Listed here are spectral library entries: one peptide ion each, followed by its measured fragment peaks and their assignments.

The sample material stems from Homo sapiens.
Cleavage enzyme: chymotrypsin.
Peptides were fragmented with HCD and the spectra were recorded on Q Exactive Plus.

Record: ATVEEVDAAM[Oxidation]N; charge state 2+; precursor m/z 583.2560
100.08 9
129.10 9
133.06 82 y1
136.08 17
138.05 16
145.10 17 a2
155.08 15 b2-H2O
173.09 34 b2
173.13 6 internal-TV-CO
178.05 12
182.08 9
183.11 7 internal-TV-H2O
188.07 7
198.09 8
201.12 23 internal-TV
202.05 11
209.13 6
216.10 22 y2-CH4SO
219.08 25 internal-AM[Oxidation]
226.16 7
229.12 21 internal-VE
254.15 47 b3-H2O
258.11 23 internal-DAA
259.09 10 internal-EE
262.09 10 y2-H2O
263.07 13 y2-NH3
280.10 100 y2
280.13 9
287.13 8 y3-CH4SO
290.12 7 internal-AAM[Oxidation]
312.15 6
351.13 36 y3
358.16 23 internal-VEE
383.19 13 b4-H2O
401.20 10 b4
405.15 26 y4-NH3
422.17 8 y4
455.18 6
473.19 11 y5-CH4SO
486.22 6
494.22 6
504.21 8
511.25 6
512.23 12 b5-H2O
526.21 7
530.24 14 b5
537.19 11 y5
544.23 7
572.26 7 y6-CH4SO
597.25 7
615.26 9
630.30 7
636.26 7 y6
698.30 7
701.31 9 y7-CH4SO
714.33 8
744.33 10 b7
787.35 6
797.36 15 b8-H2O
815.38 10 b8
830.35 12 y8-CH4SO
831.34 6
868.39 12 b9-H2O
886.40 6 b9
Estimated confidence: 99%

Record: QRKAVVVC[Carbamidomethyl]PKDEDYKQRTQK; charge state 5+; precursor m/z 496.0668
110.07 9
129.10 54 y1-H2O
130.09 7 y1-NH3
133.04 8 immonium C(cam)
136.08 24 immonium Y
147.11 7 y1
165.05 6
171.15 12
182.08 9
226.16 8 internal-PK
233.65 7 b4-H2O(2+)
242.65 6 b4(2+)
269.68 20
278.19 14
283.68 7 b5-NH3(2+)
319.21 15
327.72 14
333.21 7 b6-NH3(2+)
372.74 11
373.24 16
382.25 8 b7-H2O(2+)
412.22 7
413.26 8 b3
430.71 6
446.59 16
467.27 8 b4-NH3
467.76 8 y7-NH3(2+)
471.27 7 b8(2+)
474.60 6
476.27 50 y7(2+)
484.30 8 b4
489.06 8
489.26 16
489.46 13
489.60 28
492.46 50 parent-H2O(5+)
492.66 100 parent-NH3(5+)
492.86 74 parent-NH3(5+)+i
493.06 46 parent-NH3(5+)+2i
493.26 19 parent-NH3(5+)+3i
503.26 10
503.59 14
506.27 9
509.26 15 b13(3+)
512.60 6 y12(3+)
558.03 6
565.94 11 y13(3+)
574.02 10
583.37 7 b5
583.81 6
585.25 11 internal-PKDED
598.31 8 y9(2+)
598.97 13 y14(3+)
615.58 6
625.41 7
631.99 24 y15(3+)
655.82 14 y10(2+)
660.38 16 y5
722.35 9
745.28 7
754.88 6 b13-NH3(2+)
763.39 6 b13(2+)
768.39 26 y12(2+)
848.40 8 y13(2+)
Estimated confidence: 99%

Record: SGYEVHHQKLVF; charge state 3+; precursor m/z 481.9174
110.07 26 immonium H
117.07 40 a2
120.08 38 immonium F
129.10 19
136.08 100 immonium Y
145.06 38 b2
156.08 20
166.09 41 y1
185.16 12 internal-LV-CO
193.10 25 internal-GY-CO
201.12 5
213.16 7 internal-LV
221.09 13 internal-GY
237.13 7 internal-VH
265.12 9 internal-YE-CO
265.15 18 y2
269.16 6
293.11 14 internal-YE
308.12 7 b3
350.14 7 internal-GYE
358.22 5
372.22 11
394.22 5 internal-HQK
411.54 9
421.75 8
427.74 7
433.90 5 y10(3+)
436.74 5
454.76 10 y7(2+)
460.56 11
461.73 8
463.27 5
472.28 8
477.27 9
486.28 10
489.29 7
490.24 9
504.29 10 y8(2+)
506.33 5 y4
507.30 4 internal-HQKL
509.27 12
518.27 23
532.78 4
533.75 5 b9(2+)
537.78 11
546.78 21
553.81 10
559.81 7 y9-H2O(2+)
567.81 21
581.79 5
582.32 10
587.28 8
590.30 7 b10(2+)
596.32 27
606.38 9
626.35 7
650.35 14 y10(2+)
665.33 6
678.86 11 y11(2+)
743.44 8
759.38 4
771.45 11 y6
851.38 5
854.45 4
Estimated confidence: 99%